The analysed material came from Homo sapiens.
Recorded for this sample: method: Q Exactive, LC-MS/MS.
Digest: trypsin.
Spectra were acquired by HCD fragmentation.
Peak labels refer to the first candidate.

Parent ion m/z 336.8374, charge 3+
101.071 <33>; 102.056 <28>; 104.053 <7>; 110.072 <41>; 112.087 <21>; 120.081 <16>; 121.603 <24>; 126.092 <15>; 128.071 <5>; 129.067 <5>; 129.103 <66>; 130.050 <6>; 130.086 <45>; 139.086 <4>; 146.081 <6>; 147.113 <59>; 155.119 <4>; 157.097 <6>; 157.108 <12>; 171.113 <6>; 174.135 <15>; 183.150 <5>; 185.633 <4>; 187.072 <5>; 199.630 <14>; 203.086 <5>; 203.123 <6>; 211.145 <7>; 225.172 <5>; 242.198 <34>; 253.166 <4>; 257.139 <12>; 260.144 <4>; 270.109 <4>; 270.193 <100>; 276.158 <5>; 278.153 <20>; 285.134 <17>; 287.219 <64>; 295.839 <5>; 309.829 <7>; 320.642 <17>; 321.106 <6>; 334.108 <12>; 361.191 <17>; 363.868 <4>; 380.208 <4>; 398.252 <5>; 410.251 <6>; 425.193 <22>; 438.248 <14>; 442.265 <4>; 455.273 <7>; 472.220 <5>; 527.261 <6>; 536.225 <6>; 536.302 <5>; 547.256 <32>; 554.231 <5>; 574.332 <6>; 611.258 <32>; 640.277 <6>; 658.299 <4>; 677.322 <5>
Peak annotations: y1 147.113; y2 278.153; y3 425.193; y4 554.231; y5 611.258; b2 270.193; b3 398.252; b3^2 199.630; b4 455.273; y1-H2O 129.103; y1-NH3 130.086; y2-H2O 260.144; y3-CH4SO 361.191; y4-H2O 536.225; y5-CH4SO 547.256; b2-NH3 253.166; b4-NH3 438.248; a2 242.198; internal GEM[Oxidation] 334.108; Imm-Q 101.071; Imm-E 102.056; Imm-M 104.053; Imm-R-NH3 112.087
Peptide: RLQGEM[Oxidation]MK, confident, 98%
Modifications: oxidation on M6
Mass error: +1.1 ppm
Explained intensity: 60%
Stretches of unproven order: R1-L2